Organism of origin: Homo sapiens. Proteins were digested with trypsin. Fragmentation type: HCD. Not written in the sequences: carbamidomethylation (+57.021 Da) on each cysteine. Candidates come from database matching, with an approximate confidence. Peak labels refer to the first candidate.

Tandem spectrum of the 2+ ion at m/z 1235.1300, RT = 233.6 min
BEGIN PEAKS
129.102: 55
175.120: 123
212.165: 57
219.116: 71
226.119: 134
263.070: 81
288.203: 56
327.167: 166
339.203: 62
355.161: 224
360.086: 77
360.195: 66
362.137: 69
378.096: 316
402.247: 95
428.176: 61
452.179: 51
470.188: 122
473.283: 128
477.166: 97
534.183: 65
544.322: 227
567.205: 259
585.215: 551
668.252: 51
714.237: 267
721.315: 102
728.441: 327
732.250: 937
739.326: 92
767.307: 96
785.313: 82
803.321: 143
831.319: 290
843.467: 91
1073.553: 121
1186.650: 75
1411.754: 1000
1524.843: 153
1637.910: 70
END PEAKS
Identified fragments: 175.12 -> y1 +R, 288.20 -> y2 +L, 402.25 -> y3 +N, 473.28 -> y4 +A, 544.32 -> y5 +A, 728.44 -> y7 +AI, 843.47 -> y8 +D, 1073.55 -> y10 +TE, 1186.65 -> y11 +I, 1411.75 -> y13 +PQ, 1524.84 -> y14 +L, 1637.91 -> y15 +L, 355.16 -> b4-NH3, 470.19 -> b5-NH3, 585.22 -> b6-NH3, 226.12 -> int PQ, 339.20 -> int LPQ
Call: QSGVDDMVLLPQITEDAIAANLR - highly likely
Modified residues: none
Calculated mass: 2468.2581 Da
Intensity explained: 50%
Backbone bonds with an ion: 12 of 22
Protein: Unconventional myosin-If (MYO1F, O00160)
Protein positions: 16-38
Organism: Homo sapiens
Observed mass: 2468.245 Da
Stretches of unproven order: Q1-V8, P11-Q12, T14-E15, A17-I18